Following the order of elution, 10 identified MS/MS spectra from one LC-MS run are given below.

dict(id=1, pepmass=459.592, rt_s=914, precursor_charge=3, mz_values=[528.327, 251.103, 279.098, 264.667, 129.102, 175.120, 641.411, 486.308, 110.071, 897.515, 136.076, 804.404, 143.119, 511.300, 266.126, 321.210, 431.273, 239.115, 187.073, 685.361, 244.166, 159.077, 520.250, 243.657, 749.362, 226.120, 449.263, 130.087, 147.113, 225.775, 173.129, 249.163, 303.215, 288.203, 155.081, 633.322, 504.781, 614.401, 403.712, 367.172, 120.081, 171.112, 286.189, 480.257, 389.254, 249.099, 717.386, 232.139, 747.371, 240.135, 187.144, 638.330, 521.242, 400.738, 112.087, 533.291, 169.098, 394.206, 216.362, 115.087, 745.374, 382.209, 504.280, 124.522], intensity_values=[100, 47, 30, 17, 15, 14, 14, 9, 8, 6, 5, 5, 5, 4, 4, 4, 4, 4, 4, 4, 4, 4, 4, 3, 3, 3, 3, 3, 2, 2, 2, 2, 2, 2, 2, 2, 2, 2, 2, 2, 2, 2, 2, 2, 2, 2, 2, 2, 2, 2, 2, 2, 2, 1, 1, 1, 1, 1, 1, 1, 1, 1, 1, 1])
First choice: LTHQPGEKPTLR
Match probability: 0.90
Modified residues: none; Calculated mass: 1375.7572 Da; Explained intensity: 15%
Peak assignments:
imm(H) 110.071
imm(R-NH3) 112.087
y1+ 175.120
a2+ 187.144
y4++ 243.657
y2+ 288.203
y3+ 389.254
y7++ 400.738
y8++ 449.263
b4+ 480.257
y4+ 486.308
y9-H2O++ 504.280
y9-NH3++ 504.781
y5+ 614.401
b7-H2O+ 745.374
y8+ 897.515

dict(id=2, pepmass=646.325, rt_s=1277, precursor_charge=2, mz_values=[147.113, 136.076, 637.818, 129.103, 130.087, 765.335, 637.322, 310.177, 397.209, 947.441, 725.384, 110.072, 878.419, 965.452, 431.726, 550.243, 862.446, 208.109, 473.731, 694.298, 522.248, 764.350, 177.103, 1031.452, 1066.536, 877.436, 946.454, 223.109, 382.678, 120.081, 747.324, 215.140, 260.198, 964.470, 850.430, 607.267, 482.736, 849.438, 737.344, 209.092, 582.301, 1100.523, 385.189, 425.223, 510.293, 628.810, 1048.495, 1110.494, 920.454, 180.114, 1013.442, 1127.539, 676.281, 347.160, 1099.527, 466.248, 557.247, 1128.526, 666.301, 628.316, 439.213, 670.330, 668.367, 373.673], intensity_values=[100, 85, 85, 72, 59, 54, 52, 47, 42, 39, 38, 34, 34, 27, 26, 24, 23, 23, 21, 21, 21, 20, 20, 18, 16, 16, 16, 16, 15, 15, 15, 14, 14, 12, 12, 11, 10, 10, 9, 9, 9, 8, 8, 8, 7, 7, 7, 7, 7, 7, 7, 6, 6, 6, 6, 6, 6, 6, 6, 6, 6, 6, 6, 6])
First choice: QPGFHGSAISYK
Match probability: 0.99
Modified residues: none; Calculated mass: 1290.6357 Da; Explained intensity: 75%
Peak assignments:
imm(H) 110.072
imm(F) 120.081
y1-H2O+ 129.103
y1-NH3+ 130.087
imm(Y) 136.076
y1+ 147.113
b2-H2O+ 208.109
b2-NH3+ 209.092
y2+ 310.177
b7-H2O++ 347.160
b8-H2O++ 382.678
y3+ 397.209
y8++ 431.726
int PGFH 439.213
b10-H2O++ 482.736
y4+ 510.293
b5-NH3+ 550.243
y11++ 582.301
b6-NH3+ 607.267
parent-H2O++ 637.322
parent-NH3++ 637.818
y6+ 668.367
b7-NH3+ 694.298
y7+ 725.384
b8-H2O+ 764.350
b8-NH3+ 765.335
y8+ 862.446
b9-H2O+ 877.436
b9-NH3+ 878.419
b10-H2O+ 964.470
b10-NH3+ 965.452
y10+ 1066.536
b11-H2O+ 1127.539

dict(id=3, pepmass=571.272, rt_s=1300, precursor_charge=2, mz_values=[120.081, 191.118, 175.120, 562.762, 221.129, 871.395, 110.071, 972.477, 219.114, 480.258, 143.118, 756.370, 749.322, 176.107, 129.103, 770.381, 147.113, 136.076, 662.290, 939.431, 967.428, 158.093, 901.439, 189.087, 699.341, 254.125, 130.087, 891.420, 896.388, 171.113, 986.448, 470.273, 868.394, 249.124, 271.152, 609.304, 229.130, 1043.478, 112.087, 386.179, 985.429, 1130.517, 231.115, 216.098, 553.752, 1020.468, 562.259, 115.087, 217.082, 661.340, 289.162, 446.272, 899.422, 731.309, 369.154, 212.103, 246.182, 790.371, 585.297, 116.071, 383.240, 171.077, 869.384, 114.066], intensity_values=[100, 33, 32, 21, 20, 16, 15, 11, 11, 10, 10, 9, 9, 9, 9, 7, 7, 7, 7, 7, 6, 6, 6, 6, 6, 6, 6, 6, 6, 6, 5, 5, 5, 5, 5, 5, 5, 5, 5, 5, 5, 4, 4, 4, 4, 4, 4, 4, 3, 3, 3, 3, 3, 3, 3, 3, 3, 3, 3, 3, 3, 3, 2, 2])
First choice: NRDFESFAR
Match probability: 0.99
Modified residues: none; Calculated mass: 1140.5312 Da; Explained intensity: 52%
Peak assignments:
imm(R-NH3) 112.087
imm(F) 120.081
y1-NH3+ 158.093
y1+ 175.120
int ES-CO 189.087
int ES 217.082
y2-NH3+ 229.130
b2-NH3+ 254.125
b2+ 271.152
b3-NH3+ 369.154
b3+ 386.179
y4+ 480.258
parent-NH3++ 562.762
y5+ 609.304
b5+ 662.290
b6-H2O+ 731.309
b6+ 749.322
y6+ 756.370
a7+ 868.394
y7+ 871.395
b7+ 896.388
a8+ 939.431
b8+ 967.428
Likely interfering peptide: AFFTNSGSEANDSHVK (3+, m/z 570.93): y1+ 147.113, b2+ 219.114, y2+ 246.182, y3+ 383.240, y4+ 470.273, y5+ 585.297, y6+ 699.341, y7+ 770.381, y8+ 899.422, y10+ 1043.478, y11+ 1130.517

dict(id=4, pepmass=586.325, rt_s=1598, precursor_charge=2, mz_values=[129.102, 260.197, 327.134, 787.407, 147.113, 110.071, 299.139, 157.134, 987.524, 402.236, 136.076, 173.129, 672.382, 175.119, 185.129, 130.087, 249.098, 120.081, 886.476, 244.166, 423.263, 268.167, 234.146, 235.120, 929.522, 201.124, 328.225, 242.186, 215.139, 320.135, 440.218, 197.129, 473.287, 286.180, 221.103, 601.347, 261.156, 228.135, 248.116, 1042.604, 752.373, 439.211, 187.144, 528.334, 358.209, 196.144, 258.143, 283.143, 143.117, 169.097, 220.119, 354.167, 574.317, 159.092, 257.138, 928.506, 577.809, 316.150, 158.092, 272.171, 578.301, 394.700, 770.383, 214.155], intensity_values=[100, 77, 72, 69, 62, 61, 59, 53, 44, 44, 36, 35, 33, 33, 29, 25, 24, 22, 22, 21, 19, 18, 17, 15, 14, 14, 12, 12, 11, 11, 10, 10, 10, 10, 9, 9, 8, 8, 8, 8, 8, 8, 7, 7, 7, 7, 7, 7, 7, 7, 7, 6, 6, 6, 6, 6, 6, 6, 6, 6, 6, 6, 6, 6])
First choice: AITVDAQAVQR
Match probability: 0.99
Modified residues: none; Calculated mass: 1170.6357 Da; Explained intensity: 27%
Peak assignments:
a2+ 157.134
y1-NH3+ 158.092
y1+ 175.119
b2+ 185.129
b3-H2O+ 268.167
b3+ 286.180
int TVD 316.150
y4+ 473.287
parent-NH3++ 577.809
y5+ 601.347
y6+ 672.382
y7-NH3+ 770.383
y7+ 787.407
y8+ 886.476
y9+ 987.524

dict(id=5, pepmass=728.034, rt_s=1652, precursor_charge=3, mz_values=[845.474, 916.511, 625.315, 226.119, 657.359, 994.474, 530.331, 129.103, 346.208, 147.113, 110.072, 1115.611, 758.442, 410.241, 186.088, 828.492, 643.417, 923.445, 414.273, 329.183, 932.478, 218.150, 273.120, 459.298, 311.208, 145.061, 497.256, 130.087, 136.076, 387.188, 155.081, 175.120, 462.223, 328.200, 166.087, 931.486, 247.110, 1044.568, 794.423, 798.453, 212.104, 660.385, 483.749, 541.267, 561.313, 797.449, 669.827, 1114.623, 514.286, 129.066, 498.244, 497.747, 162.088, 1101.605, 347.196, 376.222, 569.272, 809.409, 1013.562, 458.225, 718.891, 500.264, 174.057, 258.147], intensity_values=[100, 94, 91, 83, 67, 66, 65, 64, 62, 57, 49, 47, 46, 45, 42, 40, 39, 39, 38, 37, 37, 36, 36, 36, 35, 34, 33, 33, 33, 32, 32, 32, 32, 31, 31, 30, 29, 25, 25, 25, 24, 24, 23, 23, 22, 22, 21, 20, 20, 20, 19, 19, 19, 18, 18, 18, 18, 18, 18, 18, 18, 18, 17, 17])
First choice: VM[+15.9949]IHQPSGGASGQASDIAIQAK
Match probability: 0.99
Modified residues: oxidation on M2; Calculated mass: 2181.0848 Da; Explained intensity: 62%
Peak assignments:
imm(H) 110.072
int GA 129.066
y1-H2O+ 129.103
y1-NH3+ 130.087
int SG 145.061
y1+ 147.113
int GQ 186.088
y2+ 218.150
int QP 226.119
b2+ 247.110
int SGQ 273.120
y3-H2O+ 328.200
y3-NH3+ 329.183
y3+ 346.208
int ASDI 387.188
y4+ 459.298
b9++ 462.223
b4+ 497.256
b10++ 497.747
y5+ 530.331
b11++ 541.267
b5-CH4SO+ 561.313
b5+ 625.315
y6+ 643.417
y7+ 758.442
b7+ 809.409
y8+ 845.474
y9+ 916.511
b9+ 923.445
b10+ 994.474
y10+ 1044.568
y11+ 1101.605

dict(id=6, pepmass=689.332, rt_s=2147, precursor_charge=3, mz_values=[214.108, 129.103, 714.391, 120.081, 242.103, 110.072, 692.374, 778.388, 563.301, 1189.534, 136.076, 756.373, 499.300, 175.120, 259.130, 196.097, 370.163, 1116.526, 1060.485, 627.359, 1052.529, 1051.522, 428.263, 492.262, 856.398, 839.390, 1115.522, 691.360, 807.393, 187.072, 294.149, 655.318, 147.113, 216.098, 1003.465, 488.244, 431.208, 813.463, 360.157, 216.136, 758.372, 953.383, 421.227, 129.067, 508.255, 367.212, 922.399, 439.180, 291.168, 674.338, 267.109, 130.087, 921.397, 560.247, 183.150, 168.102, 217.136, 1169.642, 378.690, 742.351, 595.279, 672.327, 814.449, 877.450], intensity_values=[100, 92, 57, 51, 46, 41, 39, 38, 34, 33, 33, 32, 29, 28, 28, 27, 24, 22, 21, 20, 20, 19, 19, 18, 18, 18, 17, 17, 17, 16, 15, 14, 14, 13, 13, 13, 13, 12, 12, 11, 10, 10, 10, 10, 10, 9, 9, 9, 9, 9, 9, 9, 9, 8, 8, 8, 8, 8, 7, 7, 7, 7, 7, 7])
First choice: LQEHFSNFGEVSQAAVM[+15.9949]R
Match probability: 0.99
Modified residues: oxidation on M17; Calculated mass: 2064.9687 Da; Explained intensity: 41%
Peak assignments:
imm(H) 110.072
imm(F) 120.081
y1+ 175.120
y3+ 421.227
y4-CH4SO+ 428.263
y4+ 492.262
y5-CH4SO+ 499.300
b4+ 508.255
y5+ 563.301
b10++ 595.279
y6-CH4SO+ 627.359
b5+ 655.318
y6-NH3+ 674.338
y6+ 691.360
y7-CH4SO+ 714.391
b6+ 742.351
y7+ 778.388
y8-CH4SO+ 813.463
y15-H2O++ 839.390
b7+ 856.398
y8+ 877.450
b8+ 1003.465
b9+ 1060.485
b10+ 1189.534

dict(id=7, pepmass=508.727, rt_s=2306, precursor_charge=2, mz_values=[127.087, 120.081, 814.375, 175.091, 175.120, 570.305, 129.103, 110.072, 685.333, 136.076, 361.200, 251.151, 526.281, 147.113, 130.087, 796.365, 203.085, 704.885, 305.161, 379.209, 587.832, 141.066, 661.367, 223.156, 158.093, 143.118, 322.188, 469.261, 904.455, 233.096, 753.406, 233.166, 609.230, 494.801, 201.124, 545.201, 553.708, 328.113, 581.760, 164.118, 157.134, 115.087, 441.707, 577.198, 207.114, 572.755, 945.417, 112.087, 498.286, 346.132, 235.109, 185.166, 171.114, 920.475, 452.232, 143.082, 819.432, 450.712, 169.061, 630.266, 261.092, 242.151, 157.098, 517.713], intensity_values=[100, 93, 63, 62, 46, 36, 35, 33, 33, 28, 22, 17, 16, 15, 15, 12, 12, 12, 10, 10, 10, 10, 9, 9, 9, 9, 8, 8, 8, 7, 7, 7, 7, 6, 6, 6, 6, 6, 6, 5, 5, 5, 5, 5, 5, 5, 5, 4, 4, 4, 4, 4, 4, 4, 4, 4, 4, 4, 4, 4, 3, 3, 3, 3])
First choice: AMEDTFFR
Match probability: 0.99
Modified residues: none; Calculated mass: 1015.4433 Da; Explained intensity: 45%
Peak assignments:
imm(R-NH3) 112.087
imm(F) 120.081
y1-NH3+ 158.093
a2+ 175.091
y1+ 175.120
b2+ 203.085
int ME-CO 233.096
int ME 261.092
y2-NH3+ 305.161
y2+ 322.188
y3-NH3+ 452.232
y3+ 469.261
y4+ 570.305
y5+ 685.333
y6-H2O+ 796.365
y6+ 814.375
y7+ 945.417

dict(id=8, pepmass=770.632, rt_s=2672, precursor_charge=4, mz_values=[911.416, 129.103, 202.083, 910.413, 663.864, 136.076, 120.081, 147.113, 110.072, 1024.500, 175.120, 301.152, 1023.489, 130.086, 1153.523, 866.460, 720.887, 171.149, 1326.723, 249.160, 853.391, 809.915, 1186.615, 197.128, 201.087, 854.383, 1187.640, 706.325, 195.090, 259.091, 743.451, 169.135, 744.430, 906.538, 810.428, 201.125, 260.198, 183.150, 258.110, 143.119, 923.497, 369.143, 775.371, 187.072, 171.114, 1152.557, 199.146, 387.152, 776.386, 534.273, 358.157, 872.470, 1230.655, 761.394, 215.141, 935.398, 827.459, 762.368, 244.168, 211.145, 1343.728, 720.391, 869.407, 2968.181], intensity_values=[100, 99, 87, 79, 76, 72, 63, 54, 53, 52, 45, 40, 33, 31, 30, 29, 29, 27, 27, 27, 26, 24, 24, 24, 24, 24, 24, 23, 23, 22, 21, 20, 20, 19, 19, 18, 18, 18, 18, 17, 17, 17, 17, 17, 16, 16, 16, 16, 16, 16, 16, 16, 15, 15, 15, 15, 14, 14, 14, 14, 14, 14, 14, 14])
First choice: SNVVDDM[+15.9949]VSSNAILYEPGEHPDHVVVIK
Match probability: 0.90
Modified residues: oxidation on M7; Calculated mass: 3078.4968 Da; Explained intensity: 34%
Peak assignments:
imm(H) 110.072
y1-H2O+ 129.103
y1-NH3+ 130.086
imm(Y) 136.076
y1+ 147.113
b2+ 202.083
y2+ 260.198
b3+ 301.152
y12++ 663.864
y14++ 809.915
y15++ 866.460
y8+ 906.538
y12+ 1326.723
Likely interfering peptide: EGAEELGFEEMAAR (2+, m/z 769.84): y1+ 175.120, b2+ 187.072, b3+ 258.110, b4+ 387.152, y6+ 706.325, y7+ 853.391, y8+ 910.413, y9+ 1023.489

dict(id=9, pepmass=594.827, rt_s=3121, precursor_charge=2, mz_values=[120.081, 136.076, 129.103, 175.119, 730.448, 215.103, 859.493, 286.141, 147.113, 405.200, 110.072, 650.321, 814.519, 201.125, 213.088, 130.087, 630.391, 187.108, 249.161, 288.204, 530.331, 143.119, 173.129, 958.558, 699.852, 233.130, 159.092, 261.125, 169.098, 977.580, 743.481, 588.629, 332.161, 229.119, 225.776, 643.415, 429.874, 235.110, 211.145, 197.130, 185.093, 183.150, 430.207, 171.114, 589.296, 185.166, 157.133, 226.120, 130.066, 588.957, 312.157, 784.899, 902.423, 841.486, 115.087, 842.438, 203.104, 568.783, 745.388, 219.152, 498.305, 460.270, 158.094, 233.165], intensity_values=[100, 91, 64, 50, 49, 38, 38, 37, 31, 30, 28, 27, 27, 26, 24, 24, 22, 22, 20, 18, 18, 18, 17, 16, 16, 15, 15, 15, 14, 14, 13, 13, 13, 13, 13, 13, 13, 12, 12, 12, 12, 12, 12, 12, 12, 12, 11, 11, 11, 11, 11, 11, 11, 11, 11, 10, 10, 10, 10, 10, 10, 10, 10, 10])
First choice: ETVESLLELR
Match probability: 0.99
Modified residues: none; Calculated mass: 1187.6398 Da; Explained intensity: 20%
Peak assignments:
y1-NH3+ 158.094
y1+ 175.119
a2+ 203.104
b2-H2O+ 213.088
y2+ 288.204
b3-H2O+ 312.157
y4+ 530.331
y5+ 643.415
y6+ 730.448
y7-H2O+ 841.486
y7+ 859.493
y8+ 958.558

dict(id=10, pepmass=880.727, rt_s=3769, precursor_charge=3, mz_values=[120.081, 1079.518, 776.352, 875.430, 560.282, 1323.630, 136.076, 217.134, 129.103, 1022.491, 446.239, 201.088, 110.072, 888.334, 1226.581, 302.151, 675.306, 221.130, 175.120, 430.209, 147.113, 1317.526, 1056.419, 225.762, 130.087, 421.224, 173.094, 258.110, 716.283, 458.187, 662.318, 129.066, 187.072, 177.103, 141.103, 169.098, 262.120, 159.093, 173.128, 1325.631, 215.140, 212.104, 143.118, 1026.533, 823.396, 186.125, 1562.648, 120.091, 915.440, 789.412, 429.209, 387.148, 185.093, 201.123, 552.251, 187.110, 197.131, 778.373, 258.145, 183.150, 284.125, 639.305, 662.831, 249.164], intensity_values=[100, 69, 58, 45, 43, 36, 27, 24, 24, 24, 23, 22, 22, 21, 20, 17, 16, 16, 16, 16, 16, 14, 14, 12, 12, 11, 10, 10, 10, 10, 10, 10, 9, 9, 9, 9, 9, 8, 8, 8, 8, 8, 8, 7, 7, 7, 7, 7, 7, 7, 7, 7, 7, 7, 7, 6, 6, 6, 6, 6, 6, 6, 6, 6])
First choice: AEAGEEEGDPAFNPFGFVTDNPSSR
Match probability: 0.90
Modified residues: none; Calculated mass: 2639.1412 Da; Explained intensity: 69%
Peak assignments:
imm(F) 120.081
int AG 129.066
int PA-CO 141.103
int PA 169.098
a2+ 173.094
int VT-CO 173.128
y1+ 175.120
int PS 185.093
int GE 187.072
b2+ 201.088
int VT 201.123
int NP 212.104
int EAG 258.110
int FN 262.120
int DPA 284.125
int PFG 302.151
y4-NH3+ 429.209
int PAFN 430.209
y4+ 446.239
b5+ 458.187
y5+ 560.282
y12++ 662.318
y6+ 675.306
b7+ 716.283
y7+ 776.352
y8+ 875.430
b9+ 888.334
y9+ 1022.491
b11+ 1056.419
y10+ 1079.518
y11+ 1226.581
b13+ 1317.526
y12+ 1323.630

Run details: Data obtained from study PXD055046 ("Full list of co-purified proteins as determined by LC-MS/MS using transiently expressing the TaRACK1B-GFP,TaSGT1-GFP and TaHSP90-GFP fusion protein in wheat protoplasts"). Biological source: Triticum aestivum. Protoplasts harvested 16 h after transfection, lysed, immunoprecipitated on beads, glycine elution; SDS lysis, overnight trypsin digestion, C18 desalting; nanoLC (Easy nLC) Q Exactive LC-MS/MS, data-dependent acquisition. Protease for the digest: trypsin. Dissociation method: HCD.